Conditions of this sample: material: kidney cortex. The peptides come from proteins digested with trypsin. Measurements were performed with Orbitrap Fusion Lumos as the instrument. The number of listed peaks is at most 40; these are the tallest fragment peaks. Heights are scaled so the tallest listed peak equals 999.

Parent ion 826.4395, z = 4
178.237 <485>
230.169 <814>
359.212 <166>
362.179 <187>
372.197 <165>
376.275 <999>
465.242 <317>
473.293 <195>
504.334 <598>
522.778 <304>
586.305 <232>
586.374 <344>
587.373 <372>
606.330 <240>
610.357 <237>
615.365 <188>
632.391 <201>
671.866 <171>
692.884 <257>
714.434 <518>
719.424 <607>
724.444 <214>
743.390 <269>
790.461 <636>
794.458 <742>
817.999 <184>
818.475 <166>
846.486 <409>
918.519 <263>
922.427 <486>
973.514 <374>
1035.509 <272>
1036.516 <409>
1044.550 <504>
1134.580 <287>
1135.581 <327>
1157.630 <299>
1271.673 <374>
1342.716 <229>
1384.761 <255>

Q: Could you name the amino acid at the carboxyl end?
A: Lysine, K.

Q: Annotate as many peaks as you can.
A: intact tag = 230.169; y1 = 376.275; b3 = 473.293; y2 = 504.334; b4 = 586.374; y3-NH3 = 615.365; y3 = 632.391; b5 = 714.434; y4 = 719.424; y5 = 790.461; y6 = 918.519; b8 = 973.514; b9 = 1044.550; b10 = 1157.630; b11 = 1271.673; b12 = 1384.761

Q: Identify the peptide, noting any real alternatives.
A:
#1 [+229.1629]-VSGLQGSDALNIQQNQTSGGSLQASQQK[+229.1629] [0.99]

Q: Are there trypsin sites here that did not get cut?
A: No missed cleavages.